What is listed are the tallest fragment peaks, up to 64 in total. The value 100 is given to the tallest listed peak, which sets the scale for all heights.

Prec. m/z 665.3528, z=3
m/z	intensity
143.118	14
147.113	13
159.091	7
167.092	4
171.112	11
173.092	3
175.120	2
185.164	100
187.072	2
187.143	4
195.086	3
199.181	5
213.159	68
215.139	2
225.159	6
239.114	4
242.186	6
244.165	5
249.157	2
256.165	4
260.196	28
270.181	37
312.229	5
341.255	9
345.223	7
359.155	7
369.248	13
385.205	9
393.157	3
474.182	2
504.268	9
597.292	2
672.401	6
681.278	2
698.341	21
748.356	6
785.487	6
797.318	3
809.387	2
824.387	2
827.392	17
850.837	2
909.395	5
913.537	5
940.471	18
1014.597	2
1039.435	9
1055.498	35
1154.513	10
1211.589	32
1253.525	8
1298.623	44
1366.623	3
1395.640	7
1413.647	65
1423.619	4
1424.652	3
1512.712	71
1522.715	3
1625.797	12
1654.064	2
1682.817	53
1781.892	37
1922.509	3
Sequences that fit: {"VIVGIVDSGVDIEH[+57.0215]EDLK": "moderate"}
Observed mass: 1993.037 Da
Assignments:
  185.164 a2+
  1512.712 y13+
  213.159 b2+
  1413.647 y12+
  1682.817 y15+
  1298.623 y11+
  270.181 internal-IVG
  1781.892 y16+
  1055.498 y8+
  1211.589 y10+
  260.196 y2+
  698.341 y5+
  940.471 y7+
  827.392 y6+
  143.118 internal-GI-CO
  147.113 y1+
  369.248 b4+
  1625.797 y14+
  171.112 internal-GI
  385.205 internal-GIVD
  341.255 a4+
  504.268 y4+
  1395.640 y12-H2O+
  359.155 internal-VDSG
  242.186 y2-H2O+
  312.229 b3+
  597.292 y10-H2O++

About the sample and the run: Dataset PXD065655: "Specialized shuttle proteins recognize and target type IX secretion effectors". Origin (species): Flavobacterium johnsoniae. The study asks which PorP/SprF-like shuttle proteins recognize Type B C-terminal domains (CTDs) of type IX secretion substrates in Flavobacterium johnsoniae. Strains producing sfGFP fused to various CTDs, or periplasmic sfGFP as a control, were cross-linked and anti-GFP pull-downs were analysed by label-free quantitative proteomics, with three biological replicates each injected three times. Recorded for this sample: strain: CJ1827 (streptomycin-resistant derivative of ATCC 17061); material: cell lysate; medium: Casitone Yeast Extract (CYE); extract: anti-GFP co-immunoprecipitation after DSSO cross-linking. Peptides were produced with trypsin as the protease. The mass spectrometer was Q Exactive Plus. Processing: isotope clusters collapsed and converted to charge 1; other peaks left as measured.